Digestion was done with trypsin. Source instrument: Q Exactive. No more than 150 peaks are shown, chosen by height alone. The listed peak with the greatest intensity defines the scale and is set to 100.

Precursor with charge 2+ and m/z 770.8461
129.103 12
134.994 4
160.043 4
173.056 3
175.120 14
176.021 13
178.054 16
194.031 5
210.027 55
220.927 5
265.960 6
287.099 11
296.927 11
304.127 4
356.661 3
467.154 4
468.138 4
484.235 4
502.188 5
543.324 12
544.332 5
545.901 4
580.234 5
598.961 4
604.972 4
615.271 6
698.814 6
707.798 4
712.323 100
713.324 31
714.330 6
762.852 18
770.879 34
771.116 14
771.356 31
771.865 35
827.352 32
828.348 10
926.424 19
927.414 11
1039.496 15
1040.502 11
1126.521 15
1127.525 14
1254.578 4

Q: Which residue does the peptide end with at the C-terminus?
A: Arginine (R)

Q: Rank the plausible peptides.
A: DGNQSLVDPMGHDR - confident, 99%

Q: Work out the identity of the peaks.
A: b_2 173.056 | y_1 175.120 | b_3 287.099 | y_4 484.235 | b_5 502.188 | b_6 615.271 | y_6 712.323 | y_6 M+1 713.324 | y_6 M+2 714.330 | y_7 827.352 | b_9 926.424 | y_9 1039.496 | y_9 M+1 1040.502 | y_10 1126.521 | y_10 M+1 1127.525 | y_11 1254.578

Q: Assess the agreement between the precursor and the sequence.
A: With a calculated m/z of 770.8441, the error comes to +2.6 ppm.